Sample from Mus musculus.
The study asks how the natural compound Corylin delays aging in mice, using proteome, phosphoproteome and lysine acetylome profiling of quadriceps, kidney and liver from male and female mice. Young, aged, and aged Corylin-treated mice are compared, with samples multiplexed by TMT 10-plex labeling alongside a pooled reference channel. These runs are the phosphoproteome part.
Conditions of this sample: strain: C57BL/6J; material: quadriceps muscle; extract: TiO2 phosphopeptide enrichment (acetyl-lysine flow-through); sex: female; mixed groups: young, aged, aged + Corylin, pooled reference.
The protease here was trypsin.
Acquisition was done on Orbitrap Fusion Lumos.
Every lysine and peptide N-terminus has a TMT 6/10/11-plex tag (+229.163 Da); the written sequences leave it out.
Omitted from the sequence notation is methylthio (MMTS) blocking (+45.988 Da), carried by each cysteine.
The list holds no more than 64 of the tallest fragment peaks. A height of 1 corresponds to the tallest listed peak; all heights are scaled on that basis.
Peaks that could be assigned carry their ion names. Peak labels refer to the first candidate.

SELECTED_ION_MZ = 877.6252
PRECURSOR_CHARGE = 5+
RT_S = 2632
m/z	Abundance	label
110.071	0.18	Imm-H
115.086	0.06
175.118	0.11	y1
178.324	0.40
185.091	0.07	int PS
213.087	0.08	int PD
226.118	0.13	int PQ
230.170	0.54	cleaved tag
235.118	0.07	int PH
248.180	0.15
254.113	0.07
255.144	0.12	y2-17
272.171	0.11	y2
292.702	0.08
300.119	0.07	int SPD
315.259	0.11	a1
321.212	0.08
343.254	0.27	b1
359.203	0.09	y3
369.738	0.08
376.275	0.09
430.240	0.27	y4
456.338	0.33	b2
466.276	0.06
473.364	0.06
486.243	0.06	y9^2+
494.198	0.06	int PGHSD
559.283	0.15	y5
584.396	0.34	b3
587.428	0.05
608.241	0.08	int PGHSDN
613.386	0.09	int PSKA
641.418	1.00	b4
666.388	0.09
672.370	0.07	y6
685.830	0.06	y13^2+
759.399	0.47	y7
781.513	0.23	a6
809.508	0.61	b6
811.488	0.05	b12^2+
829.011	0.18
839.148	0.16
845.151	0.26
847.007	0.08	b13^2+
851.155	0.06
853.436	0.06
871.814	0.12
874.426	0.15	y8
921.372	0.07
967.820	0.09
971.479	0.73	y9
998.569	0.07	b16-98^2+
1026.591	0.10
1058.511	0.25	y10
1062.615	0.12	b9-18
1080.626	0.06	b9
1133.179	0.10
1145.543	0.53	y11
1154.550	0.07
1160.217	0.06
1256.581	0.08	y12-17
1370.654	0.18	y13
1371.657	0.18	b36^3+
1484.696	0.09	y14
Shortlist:
#1 LLQGPAPSSPSKAPHS[+79.9663]PESPGHSDNPQSSPDSLEASPR (0.75)
#2 LLQGPAPSSPSKAPHSPES[+79.9663]PGHSDNPQSSPDSLEASPR (0.10)
The site of the modification is ambiguous.
From protein: PGC-1 and ERR-induced regulator in muscle protein 1 (Perm1, Q149B8) | Precursor neutral mass: 4383.090 Da